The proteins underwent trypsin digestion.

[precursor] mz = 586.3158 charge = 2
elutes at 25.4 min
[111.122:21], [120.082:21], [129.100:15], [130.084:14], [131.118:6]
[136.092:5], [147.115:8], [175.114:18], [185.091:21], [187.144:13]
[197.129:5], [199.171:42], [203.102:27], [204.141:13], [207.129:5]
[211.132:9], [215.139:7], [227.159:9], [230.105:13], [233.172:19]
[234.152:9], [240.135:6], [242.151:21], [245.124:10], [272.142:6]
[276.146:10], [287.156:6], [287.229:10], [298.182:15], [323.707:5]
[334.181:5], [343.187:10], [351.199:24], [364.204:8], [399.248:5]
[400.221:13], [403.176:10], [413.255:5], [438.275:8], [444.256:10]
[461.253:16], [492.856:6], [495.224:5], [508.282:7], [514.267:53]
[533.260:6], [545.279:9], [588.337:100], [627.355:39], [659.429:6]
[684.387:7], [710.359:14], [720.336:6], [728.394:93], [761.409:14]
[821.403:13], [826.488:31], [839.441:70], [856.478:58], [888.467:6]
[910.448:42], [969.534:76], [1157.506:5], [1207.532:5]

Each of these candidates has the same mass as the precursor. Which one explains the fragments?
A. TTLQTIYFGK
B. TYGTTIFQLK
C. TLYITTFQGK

Final answer: A, TTLQTIYFGK. Matched b and y ions stand at 11 for A, 1 for B and 3 for C.

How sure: firm
Peak assignments:
- y1, 147.115
- y2, 204.141
- y3, 351.199
- y4, 514.267
- y5, 627.355
- y6, 728.394
- y7, 856.478
- y8, 969.534
- b2, 203.102
- b4, 444.256
- b5, 545.279
- y1-H2O, 129.100
- y1-NH3, 130.084
- y3-NH3, 334.181
- y7-NH3, 839.441
- b2-H2O, 185.091
- b3-H2O, 298.182
- a2, 175.114
- int TL-CO, 187.144
- int TL-H2O, 197.129
- int TL, 215.139
- int LQ, 242.151
- imm(F), 120.082